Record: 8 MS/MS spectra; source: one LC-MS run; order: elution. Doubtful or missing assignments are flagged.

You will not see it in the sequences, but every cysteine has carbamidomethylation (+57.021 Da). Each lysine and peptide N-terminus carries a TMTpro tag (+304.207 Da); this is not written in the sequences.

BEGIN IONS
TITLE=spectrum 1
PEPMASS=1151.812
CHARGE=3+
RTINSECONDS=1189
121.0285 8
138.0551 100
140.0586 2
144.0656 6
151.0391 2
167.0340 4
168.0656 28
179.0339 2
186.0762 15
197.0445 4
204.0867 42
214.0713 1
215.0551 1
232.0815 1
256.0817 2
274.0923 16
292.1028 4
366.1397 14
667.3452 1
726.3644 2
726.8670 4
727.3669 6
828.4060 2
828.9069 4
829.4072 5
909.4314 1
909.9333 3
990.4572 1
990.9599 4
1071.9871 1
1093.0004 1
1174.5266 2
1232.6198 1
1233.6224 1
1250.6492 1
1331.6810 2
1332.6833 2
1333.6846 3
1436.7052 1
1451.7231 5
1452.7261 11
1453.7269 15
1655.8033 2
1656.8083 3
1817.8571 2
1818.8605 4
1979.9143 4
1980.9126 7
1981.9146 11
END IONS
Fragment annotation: no assignments
Plausible peptides: none found
Observed mass: 3452.414 Da

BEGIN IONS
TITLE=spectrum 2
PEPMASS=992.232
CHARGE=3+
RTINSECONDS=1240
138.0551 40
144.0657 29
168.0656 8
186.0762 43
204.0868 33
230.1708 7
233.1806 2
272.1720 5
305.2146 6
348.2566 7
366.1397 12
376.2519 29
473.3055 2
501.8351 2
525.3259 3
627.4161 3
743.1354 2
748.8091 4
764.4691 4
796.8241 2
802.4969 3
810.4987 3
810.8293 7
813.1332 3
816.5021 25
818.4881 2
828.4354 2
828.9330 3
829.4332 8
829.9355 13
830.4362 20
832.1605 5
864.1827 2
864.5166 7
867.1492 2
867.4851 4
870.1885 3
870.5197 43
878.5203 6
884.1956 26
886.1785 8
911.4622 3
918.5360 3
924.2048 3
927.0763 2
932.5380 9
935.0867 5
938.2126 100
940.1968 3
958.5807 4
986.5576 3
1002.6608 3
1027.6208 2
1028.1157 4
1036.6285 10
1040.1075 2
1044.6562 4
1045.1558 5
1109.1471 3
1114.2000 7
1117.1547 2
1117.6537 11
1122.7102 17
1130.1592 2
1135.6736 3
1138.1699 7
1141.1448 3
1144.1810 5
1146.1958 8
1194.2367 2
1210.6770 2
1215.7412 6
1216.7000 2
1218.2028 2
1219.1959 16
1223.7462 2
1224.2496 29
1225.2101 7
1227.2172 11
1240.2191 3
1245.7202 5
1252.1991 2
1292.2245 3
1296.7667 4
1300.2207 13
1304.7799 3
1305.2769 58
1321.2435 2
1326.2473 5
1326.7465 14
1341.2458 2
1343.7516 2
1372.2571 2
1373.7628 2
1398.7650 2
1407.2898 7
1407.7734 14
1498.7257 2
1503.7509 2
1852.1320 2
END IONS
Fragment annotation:
272.17	y2 +PR
525.33	y4 +PR
935.09	y11++
376.25	b1 +A
473.31	b2 +P
1002.66	b4 +PK
501.84	b4++
1852.13	y11-NH3
348.26	a1
138.06	HexNAc fragment
144.07	HexNAc fragment
168.07	HexNAc-2H2O
186.08	HexNAc-H2O
204.09	HexNAc
366.14	HexHexNAc
748.81	Y0+++
816.50	Y1+++
1122.71	Y0++
1224.25	Y1++
627.42	int PPK
305.21	cleaved tag
Plausible peptides:
1) APPKPKTSPRPR + O-linked sugar of composition HexNAc2Hex2 (+730.264 Da) (site open) (90%)
Observed mass: 2973.674 Da

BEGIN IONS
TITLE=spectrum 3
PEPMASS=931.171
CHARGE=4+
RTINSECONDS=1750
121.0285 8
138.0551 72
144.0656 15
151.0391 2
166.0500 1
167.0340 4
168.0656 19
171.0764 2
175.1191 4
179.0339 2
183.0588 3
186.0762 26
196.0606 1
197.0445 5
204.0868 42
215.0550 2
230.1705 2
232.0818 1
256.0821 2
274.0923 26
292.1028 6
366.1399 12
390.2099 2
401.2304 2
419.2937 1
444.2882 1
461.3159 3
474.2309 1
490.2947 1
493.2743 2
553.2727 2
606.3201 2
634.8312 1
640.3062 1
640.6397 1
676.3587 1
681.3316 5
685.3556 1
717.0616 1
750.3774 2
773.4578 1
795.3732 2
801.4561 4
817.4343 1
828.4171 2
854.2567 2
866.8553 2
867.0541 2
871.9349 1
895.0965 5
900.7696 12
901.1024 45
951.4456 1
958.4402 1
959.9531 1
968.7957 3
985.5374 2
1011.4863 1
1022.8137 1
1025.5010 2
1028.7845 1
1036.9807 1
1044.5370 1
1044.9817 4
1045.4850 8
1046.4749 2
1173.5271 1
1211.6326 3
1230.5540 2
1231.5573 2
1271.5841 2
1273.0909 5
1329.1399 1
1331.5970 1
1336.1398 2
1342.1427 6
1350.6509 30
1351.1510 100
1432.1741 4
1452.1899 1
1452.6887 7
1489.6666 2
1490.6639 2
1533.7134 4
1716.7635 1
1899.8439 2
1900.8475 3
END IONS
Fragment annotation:
175.12	y1 +R
390.21	y3 +SQ
553.27	y4 +Y
681.33	y5 +Q
795.37	y6 +N
958.44	y7 +Y
1173.53	y9 +QS
1230.55	y10 +G
1331.60	y11 +T
1489.67	y13 +GT
1899.84	y17
461.32	b1 +R
801.46	b5
401.23	b5++
985.54	b7 +PS
493.27	b7++
1211.63	b9 +PE
606.32	b9++
634.83	b10++ +G
685.36	b11++ +T
828.42	b14++ +TGQ
871.93	b15++ +S
773.46	a5
138.06	HexNAc fragment
144.07	HexNAc fragment
168.07	HexNAc-2H2O
186.08	HexNAc-H2O
204.09	HexNAc
274.09	NeuAc-H2O
292.10	NeuAc
366.14	HexHexNAc
900.77	Y0+++
1350.65	Y0++
1452.19	Y1++
1231.56	y10 isotope
1490.66	y13 isotope
1900.85	y17 isotope
Plausible peptides:
1) RPGGEPSPEGTTGQSYNQYSQR plus O-linked sugar of composition HexNAc2Hex2NeuAc1 (+1021.360 Da), site not determined (90%)
Observed mass: 3720.655 Da

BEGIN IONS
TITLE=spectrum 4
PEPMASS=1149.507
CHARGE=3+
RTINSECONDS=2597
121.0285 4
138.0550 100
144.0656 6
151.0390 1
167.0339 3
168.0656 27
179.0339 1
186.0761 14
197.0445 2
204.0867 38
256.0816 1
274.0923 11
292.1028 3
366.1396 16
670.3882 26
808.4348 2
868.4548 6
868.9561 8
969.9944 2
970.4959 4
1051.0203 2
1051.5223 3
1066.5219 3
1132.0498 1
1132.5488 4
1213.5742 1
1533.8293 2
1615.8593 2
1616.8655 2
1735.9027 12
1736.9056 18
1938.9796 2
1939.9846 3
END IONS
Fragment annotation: no assignments
Plausible peptides: unassigned
Observed mass: 3445.499 Da

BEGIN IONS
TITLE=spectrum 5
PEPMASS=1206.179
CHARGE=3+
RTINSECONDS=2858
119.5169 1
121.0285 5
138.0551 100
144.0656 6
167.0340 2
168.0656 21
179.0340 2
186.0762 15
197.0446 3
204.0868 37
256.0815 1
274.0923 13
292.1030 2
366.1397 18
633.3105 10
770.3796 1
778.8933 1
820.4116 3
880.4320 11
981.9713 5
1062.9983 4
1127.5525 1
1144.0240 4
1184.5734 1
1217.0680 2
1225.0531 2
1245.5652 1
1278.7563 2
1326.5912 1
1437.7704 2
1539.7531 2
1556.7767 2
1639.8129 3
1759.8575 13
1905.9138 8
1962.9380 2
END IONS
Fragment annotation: no assignments
Plausible peptides: none found
Observed mass: 3615.515 Da

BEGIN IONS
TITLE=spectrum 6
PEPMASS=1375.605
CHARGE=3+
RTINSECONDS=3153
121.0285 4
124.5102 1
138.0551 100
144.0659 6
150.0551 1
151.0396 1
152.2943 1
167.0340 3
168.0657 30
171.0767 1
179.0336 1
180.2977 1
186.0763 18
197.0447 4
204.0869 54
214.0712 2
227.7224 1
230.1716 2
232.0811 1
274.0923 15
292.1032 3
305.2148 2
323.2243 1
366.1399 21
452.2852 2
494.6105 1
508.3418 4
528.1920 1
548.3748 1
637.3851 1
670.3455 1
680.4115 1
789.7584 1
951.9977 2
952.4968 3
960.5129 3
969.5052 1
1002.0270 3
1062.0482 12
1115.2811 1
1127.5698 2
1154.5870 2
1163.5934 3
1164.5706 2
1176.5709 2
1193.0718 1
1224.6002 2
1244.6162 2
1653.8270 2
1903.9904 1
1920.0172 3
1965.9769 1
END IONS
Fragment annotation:
508.34	y2 +GK
637.39	y3 +E
969.51	y6 +CTA
1127.57	y8 +GT
452.29	b1 +F
138.06	HexNAc fragment
144.07	HexNAc fragment
168.07	HexNAc-2H2O
186.08	HexNAc-H2O
204.09	HexNAc
274.09	NeuAc-H2O
292.10	NeuAc
366.14	HexHexNAc
528.19	Hex2HexNAc
960.51	Y0++
1062.05	Y1++
1163.59	Y2++
1244.62	Y3++
1920.02	Y0
305.21	cleaved tag
Plausible peptides:
1) FLNN[+2204.7724]GTCTAEGK (90%)
Modifications: an N-glycan of composition HexNAc4Hex5NeuAc2 on N4; Formula: C154[13C]14H272N24[15N]4O87S; Calculated mass: 4123.7792 Da; Explained intensity: 84%; Bond coverage: 5 of 11; Observed mass: 4123.793 Da; Residues the ladder does not order: L2-N4, G5-T6, C7-A9, G11-K12

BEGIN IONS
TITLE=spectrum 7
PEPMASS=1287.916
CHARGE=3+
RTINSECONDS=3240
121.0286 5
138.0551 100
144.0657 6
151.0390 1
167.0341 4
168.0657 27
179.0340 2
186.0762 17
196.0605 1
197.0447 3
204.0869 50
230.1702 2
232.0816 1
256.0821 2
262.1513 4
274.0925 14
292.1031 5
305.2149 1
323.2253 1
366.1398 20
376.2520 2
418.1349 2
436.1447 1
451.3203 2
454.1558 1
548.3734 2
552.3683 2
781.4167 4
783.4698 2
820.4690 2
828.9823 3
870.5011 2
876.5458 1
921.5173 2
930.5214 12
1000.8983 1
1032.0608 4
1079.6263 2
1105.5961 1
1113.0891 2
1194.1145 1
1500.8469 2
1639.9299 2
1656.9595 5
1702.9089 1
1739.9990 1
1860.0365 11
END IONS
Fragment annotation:
451.32	y1 +K
552.37	y2 +T
876.55	y5 +PNL
376.25	b1 +A
781.42	b5
1105.60	b8 +PNL
138.06	HexNAc fragment
144.07	HexNAc fragment
168.07	HexNAc-2H2O
186.08	HexNAc-H2O
204.09	HexNAc
274.09	NeuAc-H2O
292.10	NeuAc
366.14	HexHexNAc
828.98	Y0++
930.52	Y1++
1032.06	Y2++
1113.09	Y3++
1194.11	Y4++
1656.96	Y0
1860.04	Y1
305.21	cleaved tag
Plausible peptides:
1) AFGSNPN[+2204.7724]LTK (90%)
Modifications: an N-glycan of composition HexNAc4Hex5NeuAc2 on N7; Formula: C146[13C]14H259N21[15N]4O82; Calculated mass: 3860.7216 Da; Explained intensity: 85%; Bond coverage: 4 of 9; Observed mass: 3860.726 Da; Residues the ladder does not order: F2-N5, P6-L8

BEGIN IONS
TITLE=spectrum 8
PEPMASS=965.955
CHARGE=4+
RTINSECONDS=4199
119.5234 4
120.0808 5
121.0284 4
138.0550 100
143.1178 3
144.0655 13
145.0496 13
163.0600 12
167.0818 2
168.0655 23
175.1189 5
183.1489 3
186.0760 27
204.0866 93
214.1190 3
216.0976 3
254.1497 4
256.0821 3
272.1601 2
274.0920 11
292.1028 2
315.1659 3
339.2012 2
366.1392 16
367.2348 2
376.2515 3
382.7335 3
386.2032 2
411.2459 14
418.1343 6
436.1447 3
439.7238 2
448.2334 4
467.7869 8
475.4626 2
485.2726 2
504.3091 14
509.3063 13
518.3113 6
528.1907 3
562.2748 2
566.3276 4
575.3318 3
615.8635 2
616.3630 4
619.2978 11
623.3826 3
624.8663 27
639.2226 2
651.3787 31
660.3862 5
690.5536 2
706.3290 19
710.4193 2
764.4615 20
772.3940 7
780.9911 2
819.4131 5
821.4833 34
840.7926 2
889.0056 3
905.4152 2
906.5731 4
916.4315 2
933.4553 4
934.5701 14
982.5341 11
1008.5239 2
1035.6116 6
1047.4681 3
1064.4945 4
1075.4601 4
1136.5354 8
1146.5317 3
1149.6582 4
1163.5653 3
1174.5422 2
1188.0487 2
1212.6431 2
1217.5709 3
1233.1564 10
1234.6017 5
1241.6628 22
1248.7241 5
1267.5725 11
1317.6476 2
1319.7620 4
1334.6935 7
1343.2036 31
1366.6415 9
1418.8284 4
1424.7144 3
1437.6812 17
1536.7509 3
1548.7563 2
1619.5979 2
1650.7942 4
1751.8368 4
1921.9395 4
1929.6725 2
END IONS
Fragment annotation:
175.12	y1 +R
448.23	y3 +CL
562.27	y4 +N
619.30	y5 +G
706.33	y6 +S
819.41	y7 +L
933.46	y8 +N
1064.49	y9 +M
1163.57	y10 +V
1234.60	y11 +A
1548.76	y14 +TNV
376.25	b1 +A
504.31	b3 +GA
651.38	b4 +F
764.46	b5 +L
821.48	b6 +G
934.57	b7 +L
1035.61	b8 +T
1149.66	b9 +N
1248.72	b10 +V
1319.76	b11 +A
1418.83	b12 +V
916.43	y8-NH3
1047.47	y9-NH3
1146.53	y10-NH3
1217.57	y11-NH3
623.38	a4
906.57	a7
138.06	HexNAc fragment
144.07	HexNAc fragment
168.07	HexNAc-2H2O
186.08	HexNAc-H2O
204.09	HexNAc
366.14	HexHexNAc
528.19	Hex2HexNAc
1241.66	Y0++
1343.20	Y1++
214.12	int NV
216.10	int TN
254.15	int GLT-H2O
272.16	int GLT
315.17	int TNV
386.20	int GLTN
120.08	Imm-F
Plausible peptides:
1) AGAFLGLTNVAVMNLSGNCLR, glycosylated (about 1378 Da of glycan, composition uncertain) (90%)
Observed mass: 3859.791 Da

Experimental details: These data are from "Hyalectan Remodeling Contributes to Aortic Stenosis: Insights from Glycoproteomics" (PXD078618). Origin (species): Homo sapiens. Digestion: trypsin. Instrument: Orbitrap Ascend, HCD.